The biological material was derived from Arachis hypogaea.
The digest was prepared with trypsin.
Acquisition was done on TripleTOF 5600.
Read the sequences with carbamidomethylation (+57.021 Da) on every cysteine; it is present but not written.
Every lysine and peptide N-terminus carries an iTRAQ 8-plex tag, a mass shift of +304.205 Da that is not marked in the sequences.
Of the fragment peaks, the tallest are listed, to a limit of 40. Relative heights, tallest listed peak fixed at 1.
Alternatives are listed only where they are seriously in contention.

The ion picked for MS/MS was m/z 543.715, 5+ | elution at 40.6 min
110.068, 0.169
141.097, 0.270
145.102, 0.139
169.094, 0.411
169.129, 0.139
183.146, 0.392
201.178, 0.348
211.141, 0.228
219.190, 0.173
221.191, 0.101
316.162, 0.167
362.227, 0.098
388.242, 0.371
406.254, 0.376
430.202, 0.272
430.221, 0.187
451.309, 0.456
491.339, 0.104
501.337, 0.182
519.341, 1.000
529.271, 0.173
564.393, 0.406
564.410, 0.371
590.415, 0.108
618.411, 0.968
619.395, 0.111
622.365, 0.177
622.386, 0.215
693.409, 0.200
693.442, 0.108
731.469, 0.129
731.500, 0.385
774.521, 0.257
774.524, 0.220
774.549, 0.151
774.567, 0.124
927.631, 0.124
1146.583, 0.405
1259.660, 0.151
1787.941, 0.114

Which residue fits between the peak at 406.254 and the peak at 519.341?
The observed gap, 113.087, agrees with the residue mass of leucine or isoleucine (L/I), 113.084.

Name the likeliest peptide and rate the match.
{"TLVLPVPAFNVIN[Deamidated]GGSHAGNK": 0.90}

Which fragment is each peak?
- y1, 451.31
- y3, 622.39
- y4, 693.41
- y9, 1146.58
- y10, 1259.66
- y15, 1787.94
- b1, 406.25
- b2, 519.34
- b3, 618.41
- b4, 731.50
- b6, 927.63
- b2-H2O, 501.34
- a3, 590.42
- internal LP, 211.14
- internal PAF, 316.16

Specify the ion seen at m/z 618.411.
The m/z 618.411 peak is b3, meaning the first 3 residues (TLV), charge 1+.

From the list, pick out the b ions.
b1, b2, b3, b4 and b6.

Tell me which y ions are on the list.
y1, y3, y4, y9, y10 and y15.